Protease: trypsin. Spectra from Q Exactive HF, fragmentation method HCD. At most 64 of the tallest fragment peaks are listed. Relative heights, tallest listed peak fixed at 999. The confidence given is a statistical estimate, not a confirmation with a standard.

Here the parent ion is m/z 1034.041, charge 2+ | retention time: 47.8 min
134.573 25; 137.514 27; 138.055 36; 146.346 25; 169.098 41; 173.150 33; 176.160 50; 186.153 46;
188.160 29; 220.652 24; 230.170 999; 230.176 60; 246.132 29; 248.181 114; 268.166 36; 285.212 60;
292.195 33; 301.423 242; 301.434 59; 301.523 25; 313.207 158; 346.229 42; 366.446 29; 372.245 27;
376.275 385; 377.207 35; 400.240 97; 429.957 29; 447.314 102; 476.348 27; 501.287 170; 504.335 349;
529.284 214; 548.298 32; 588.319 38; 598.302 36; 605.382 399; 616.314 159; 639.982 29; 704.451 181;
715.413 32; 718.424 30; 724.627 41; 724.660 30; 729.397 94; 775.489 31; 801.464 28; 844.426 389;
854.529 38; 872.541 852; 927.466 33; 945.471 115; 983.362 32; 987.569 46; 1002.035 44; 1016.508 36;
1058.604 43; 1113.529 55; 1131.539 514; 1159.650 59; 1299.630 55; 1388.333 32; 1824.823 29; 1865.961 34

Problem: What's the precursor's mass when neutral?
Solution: The expression (m/z − 1.00728) × 2 evaluates to 2066.067 Da.

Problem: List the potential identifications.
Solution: (+229.16)-M(+15.99)SESLDTADPAVTGAK(+229.16)
Confidence: 99%

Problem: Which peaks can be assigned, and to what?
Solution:
230.170 tag ion
268.166 PAV internal
376.275 y(1)+
377.207 b(1)+
400.240 b(2)-CH4SO+
447.314 y(2)+
504.335 y(3)+
529.284 b(3)-CH4SO+
605.382 y(4)+
616.314 b(4)-CH4SO+
704.451 y(5)+
729.397 b(5)-CH4SO+
775.489 y(6)+
844.426 b(6)-CH4SO+
854.529 y(7)-H2O+
872.541 y(7)+
945.471 b(7)-CH4SO+
987.569 y(8)+
1002.035 parent-CH4SO++
1016.508 b(8)-CH4SO+
1058.604 y(9)+
1131.539 b(9)-CH4SO+
1159.650 y(10)+
1299.630 b(11)-CH4SO+

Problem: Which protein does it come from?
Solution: Ras-related protein Rab-3A (Rab3a, P63011), residues 187 to 202.

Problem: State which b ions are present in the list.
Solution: b1.